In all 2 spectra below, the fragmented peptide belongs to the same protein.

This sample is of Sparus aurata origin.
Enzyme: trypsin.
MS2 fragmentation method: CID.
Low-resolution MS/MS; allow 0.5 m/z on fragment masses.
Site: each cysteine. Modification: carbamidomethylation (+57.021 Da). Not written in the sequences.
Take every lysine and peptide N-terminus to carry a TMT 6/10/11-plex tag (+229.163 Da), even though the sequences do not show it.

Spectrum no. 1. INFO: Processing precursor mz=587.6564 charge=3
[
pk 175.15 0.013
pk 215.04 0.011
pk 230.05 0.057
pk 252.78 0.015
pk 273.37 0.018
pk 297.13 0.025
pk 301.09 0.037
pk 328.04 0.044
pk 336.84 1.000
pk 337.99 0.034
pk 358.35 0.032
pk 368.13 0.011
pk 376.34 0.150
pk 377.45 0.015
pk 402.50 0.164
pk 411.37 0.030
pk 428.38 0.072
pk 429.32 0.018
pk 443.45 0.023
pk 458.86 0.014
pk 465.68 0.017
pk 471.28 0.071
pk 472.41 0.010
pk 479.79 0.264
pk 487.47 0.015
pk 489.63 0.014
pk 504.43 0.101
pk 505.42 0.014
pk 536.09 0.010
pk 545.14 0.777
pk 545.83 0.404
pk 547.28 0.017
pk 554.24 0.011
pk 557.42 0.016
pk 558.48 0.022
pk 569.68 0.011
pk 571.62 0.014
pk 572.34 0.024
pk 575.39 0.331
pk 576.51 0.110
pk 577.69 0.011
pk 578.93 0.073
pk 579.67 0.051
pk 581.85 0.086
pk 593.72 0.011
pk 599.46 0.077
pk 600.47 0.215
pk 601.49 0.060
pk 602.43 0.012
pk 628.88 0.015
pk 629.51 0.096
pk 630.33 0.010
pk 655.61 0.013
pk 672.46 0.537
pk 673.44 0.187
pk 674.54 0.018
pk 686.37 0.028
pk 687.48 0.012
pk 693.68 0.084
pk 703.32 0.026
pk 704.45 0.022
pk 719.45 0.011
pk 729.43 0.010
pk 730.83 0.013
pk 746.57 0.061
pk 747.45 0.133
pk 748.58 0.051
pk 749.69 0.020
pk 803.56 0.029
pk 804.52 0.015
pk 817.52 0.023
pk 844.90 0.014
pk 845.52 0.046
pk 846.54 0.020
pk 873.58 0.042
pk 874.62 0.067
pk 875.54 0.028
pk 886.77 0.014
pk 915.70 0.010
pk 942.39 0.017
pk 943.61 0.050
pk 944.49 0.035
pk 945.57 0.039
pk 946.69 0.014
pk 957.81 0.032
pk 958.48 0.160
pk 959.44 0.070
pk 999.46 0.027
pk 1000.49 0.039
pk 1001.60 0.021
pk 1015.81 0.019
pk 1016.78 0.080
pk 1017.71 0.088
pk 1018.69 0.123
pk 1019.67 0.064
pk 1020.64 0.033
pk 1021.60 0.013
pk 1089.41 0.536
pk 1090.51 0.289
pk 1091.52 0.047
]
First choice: GQSIDDIMPAQK 0.99
Fragment matches: [(336.84, "y4++"), (358.35, "y1-H2O"), (376.34, "y1"), (377.45, "y1 isotope"), (402.50, "y5++"), (479.79, "b7++"), (504.43, "y2"), (505.42, "y2 isotope"), (545.14, "b8++"), (575.39, "y3"), (576.51, "y3 isotope"), (581.85, "prec-H2O+++"), (629.51, "b10++"), (672.46, "y4"), (673.44, "y4 isotope"), (693.68, "b11++"), (803.56, "y5"), (804.52, "y5 isotope"), (845.52, "b6"), (846.54, "b6 isotope"), (958.48, "b7"), (959.44, "b7 isotope"), (1089.41, "b8"), (1090.51, "b8 isotope")]

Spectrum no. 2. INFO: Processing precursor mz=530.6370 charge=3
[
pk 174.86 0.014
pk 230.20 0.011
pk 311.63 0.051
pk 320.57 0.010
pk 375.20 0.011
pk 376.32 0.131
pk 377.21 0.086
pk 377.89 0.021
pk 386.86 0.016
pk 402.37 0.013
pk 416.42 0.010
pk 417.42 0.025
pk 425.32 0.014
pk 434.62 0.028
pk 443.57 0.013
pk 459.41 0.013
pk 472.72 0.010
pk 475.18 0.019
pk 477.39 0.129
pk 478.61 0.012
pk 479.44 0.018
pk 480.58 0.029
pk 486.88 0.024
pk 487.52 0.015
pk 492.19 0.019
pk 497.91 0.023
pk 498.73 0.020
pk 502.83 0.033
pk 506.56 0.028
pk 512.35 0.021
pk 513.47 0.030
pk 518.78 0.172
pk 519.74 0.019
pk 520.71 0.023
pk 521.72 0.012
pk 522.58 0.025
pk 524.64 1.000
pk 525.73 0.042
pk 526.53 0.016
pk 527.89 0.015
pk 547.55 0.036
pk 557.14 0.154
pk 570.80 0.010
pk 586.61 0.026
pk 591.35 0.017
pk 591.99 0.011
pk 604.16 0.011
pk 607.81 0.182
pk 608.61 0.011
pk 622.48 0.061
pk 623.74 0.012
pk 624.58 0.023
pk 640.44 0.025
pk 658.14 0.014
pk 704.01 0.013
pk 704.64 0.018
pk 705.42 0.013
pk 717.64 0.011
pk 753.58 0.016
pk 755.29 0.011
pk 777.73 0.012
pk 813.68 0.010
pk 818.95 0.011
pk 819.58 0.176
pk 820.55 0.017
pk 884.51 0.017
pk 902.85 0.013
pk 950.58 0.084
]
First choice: FLTLDMYTK 0.98
Fragment matches: [(376.32, "y1"), (477.39, "y2"), (524.64, "prec-H2O+++"), (557.14, "b7++"), (607.81, "b8++ or y8++"), (622.48, "y3-H2O"), (640.44, "y3"), (819.58, "b5"), (820.55, "b5 isotope"), (950.58, "b6")]

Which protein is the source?
creatine kinase (CKB, A0A671XBF3).

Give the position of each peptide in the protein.
FLTLDMYTK (39-47), GQSIDDIMPAQK (376-387).

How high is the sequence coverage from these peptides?
Of the 387 residues in the protein, the peptides cover 21, or 5%.